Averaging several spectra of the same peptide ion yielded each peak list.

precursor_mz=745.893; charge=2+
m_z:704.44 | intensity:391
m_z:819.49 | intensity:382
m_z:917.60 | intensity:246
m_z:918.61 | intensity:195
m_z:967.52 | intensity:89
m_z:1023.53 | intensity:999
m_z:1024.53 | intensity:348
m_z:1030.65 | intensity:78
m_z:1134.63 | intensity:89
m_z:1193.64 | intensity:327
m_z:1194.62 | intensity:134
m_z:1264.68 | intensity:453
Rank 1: ILAGLGFDQAMQAR, 90%
Modified residues: none
Elemental formula: C65H107N19O19S
Monoisotopic mass: 1489.7711 Da
Bonds covered: 5 of 13
Fragment assignments: y6+ 704.44 | y7+ 819.49 | y9+ 1023.53 | y11+ 1193.64 | y12+ 1264.68 | y9+ isotope 1024.53 | y11+ isotope 1194.62

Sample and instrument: The sample derives from Zea mays. Fragmentation = HCD. The fragment scans are low resolution (about ±0.5 m/z).